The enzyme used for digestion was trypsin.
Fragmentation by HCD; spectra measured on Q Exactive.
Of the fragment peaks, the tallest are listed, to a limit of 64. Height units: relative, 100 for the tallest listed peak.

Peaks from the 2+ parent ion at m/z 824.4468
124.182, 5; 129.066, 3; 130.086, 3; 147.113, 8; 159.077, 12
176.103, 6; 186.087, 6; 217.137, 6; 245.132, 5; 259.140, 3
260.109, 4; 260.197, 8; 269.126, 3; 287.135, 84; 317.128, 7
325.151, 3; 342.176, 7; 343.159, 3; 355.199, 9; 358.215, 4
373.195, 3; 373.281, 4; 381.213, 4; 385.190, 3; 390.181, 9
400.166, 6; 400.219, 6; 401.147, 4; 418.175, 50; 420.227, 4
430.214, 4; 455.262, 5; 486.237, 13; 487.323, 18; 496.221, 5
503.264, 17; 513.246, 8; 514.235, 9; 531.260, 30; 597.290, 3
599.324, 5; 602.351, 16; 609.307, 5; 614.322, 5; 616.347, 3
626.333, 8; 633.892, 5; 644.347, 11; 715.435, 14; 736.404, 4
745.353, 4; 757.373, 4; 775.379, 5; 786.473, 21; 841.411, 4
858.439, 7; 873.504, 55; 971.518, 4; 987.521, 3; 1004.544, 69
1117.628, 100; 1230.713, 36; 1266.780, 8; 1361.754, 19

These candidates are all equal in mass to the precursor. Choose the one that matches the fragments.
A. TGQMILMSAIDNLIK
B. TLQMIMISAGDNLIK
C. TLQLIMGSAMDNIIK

Selected: A, TGQMILMSAIDNLIK.

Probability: 0.99
Fragment ions: 1117.628 [y10+], 287.135 [b3+], 1004.544 [y9+], 873.504 [y8+], 418.175 [b4+], 1230.713 [y11+], 531.260 [b5+], 786.473 [y7+], 1361.754 [y12+], 487.323 [y4+], 503.264 [a5+], 602.351 [y5+], 715.435 [y6+], 159.077 [b2+], 644.347 [b6+], 390.181 [a4+], 514.235 [b5-NH3+], 626.333 [b6-H2O+], 513.246 [b5-H2O+], 147.113 [y1+], 260.197 [y2+], 317.128 [internal GQM], 186.087 [internal GQ], 217.137 [internal MI-CO], 400.166 [b4-H2O+], 245.132 [internal MI], 775.379 [b7+], 736.404 [y13-H2O++], 358.215 [internal MIL], 373.281 [y3+], 430.214 [internal GQMI], 401.147 [b4-NH3+], 757.373 [b7-H2O+], 130.086 [y1-NH3+], 616.347 [a6+], 259.140 [a3+], 269.126 [b3-H2O+], 343.159 [internal IDN], 987.521 [y9-NH3+]